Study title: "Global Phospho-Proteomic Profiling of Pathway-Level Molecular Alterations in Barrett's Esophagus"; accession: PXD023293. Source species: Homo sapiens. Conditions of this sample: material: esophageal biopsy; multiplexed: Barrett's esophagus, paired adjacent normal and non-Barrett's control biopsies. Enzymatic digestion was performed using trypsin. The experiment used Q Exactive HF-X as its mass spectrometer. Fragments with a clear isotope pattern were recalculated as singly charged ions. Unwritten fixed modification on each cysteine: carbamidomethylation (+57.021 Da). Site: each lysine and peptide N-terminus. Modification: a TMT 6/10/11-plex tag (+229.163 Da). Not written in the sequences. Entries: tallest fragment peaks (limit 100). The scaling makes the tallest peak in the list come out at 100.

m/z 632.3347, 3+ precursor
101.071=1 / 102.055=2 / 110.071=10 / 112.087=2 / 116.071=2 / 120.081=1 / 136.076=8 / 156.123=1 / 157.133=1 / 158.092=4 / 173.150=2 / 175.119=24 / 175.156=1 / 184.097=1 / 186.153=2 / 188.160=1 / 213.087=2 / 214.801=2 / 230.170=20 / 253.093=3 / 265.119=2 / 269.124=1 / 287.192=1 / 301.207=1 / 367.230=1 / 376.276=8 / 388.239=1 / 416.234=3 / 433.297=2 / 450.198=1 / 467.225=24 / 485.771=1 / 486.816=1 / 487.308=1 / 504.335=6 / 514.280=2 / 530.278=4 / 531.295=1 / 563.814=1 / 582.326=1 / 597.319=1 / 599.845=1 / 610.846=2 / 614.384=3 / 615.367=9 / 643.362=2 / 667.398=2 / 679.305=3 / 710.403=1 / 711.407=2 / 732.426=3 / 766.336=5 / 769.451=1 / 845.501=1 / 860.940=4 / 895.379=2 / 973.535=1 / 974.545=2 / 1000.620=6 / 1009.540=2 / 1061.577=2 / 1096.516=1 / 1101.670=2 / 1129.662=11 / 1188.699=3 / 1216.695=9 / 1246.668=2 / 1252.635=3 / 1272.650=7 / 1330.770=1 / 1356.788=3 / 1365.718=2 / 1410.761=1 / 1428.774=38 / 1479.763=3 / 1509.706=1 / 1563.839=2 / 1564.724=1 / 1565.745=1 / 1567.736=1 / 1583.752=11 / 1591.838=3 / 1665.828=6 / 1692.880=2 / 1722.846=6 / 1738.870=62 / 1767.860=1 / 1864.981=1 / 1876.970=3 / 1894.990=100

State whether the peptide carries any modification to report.
Modifications to report: none.

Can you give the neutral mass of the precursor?
That works out to 1893.982 Da: (m/z − 1.00728) × 3.

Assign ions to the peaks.
102.055: immonium E, 112.087: immonium R-NH3, 136.076: immonium Y, 158.092: y1-NH3, 175.119: y1, 230.170: whole tag, 287.192: b1, 388.239: a2, 416.234: b2, 450.198: y3-NH3, 467.225: y3, 530.278: b3, 599.845: b7-H2O 2+, 615.367: a4, 643.362: b4, 679.305: y5, 766.336: y6, 860.940: b11 2+, 895.379: y7, 1000.620: b5, 1101.670: a6, 1129.662: b6, 1188.699: a7, 1216.695: b7, 1252.635: y8, 1365.718: y9, 1410.761: b9-H2O, 1428.774: b9, 1479.763: y10, 1563.839: a10, 1591.838: b10, 1894.990: parent

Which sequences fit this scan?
{"GENIKESPDYER": "99%"}